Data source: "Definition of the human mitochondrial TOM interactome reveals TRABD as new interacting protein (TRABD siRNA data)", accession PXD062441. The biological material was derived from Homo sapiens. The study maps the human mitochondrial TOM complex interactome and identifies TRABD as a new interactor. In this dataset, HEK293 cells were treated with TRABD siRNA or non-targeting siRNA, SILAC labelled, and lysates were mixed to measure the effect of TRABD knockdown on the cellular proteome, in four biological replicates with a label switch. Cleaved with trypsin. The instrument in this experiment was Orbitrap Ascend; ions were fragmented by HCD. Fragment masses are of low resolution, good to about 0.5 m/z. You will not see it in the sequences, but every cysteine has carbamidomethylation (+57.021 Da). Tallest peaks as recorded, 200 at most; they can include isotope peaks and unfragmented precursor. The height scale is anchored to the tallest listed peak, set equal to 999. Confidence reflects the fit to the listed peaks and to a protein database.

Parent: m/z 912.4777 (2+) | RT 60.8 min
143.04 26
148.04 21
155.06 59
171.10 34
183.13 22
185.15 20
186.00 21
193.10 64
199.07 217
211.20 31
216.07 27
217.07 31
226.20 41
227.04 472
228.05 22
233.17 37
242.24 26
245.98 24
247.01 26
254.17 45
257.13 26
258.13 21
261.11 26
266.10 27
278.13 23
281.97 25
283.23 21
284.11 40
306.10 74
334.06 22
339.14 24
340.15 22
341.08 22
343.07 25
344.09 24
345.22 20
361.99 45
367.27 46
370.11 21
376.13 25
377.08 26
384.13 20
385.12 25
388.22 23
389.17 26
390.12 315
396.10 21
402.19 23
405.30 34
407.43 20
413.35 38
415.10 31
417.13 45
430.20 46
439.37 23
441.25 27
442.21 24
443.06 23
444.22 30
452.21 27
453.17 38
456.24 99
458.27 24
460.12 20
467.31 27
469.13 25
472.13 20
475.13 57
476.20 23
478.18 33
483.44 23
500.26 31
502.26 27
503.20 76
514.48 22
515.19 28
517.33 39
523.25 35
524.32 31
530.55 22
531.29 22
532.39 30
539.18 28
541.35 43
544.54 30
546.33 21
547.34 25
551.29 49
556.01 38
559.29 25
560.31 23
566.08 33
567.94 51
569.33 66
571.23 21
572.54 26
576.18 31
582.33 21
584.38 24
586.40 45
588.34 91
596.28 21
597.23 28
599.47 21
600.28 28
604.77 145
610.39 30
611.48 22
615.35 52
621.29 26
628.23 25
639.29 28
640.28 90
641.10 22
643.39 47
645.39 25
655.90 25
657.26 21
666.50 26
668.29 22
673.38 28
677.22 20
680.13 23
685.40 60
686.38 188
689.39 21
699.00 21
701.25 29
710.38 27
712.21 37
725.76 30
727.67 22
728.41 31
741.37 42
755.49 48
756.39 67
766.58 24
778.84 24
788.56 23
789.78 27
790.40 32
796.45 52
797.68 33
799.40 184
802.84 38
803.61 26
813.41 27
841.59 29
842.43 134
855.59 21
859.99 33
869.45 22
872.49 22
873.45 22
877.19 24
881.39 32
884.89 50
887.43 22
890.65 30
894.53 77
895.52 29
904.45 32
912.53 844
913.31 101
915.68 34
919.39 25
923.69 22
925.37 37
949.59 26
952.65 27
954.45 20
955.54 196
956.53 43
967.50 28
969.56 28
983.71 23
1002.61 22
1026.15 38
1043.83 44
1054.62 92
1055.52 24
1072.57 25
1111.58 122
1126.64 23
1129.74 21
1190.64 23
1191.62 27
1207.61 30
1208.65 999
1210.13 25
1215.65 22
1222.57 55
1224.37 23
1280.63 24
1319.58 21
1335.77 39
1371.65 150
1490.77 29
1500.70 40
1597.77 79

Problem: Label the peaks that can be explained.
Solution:
- 155.06: y1
- 284.11: y2
- 413.35: y3
- 541.35: y4
- 640.28: y5
- 755.49: y6
- 842.43: y7
- 955.54: y8
- 1054.62: y9
- 1111.58: y10
- 1208.65: y11
- 604.77: y11++
- 1371.65: y12
- 686.38: y12++
- 1500.70: y13
- 1597.77: y14
- 799.40: y14++
- 227.04: b2
- 869.45: b8
- 199.07: a2
- 588.34: a5
- 685.40: a6
- 641.10: y5 isotope
- 956.53: y8 isotope
- 1055.52: y9 isotope

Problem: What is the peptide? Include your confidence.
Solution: LLPEYPGVLSDVQEEK(+8.01)
Probability: 0.99

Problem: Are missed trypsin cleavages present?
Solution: No site was missed.

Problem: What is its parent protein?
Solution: Dihydrofolate reductase (DHFR, P00374), residues 159 to 174.

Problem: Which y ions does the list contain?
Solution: y1, y2, y3, y4, y5, y6, y7, y8, y9, y10, y11, y12, y13 and y14.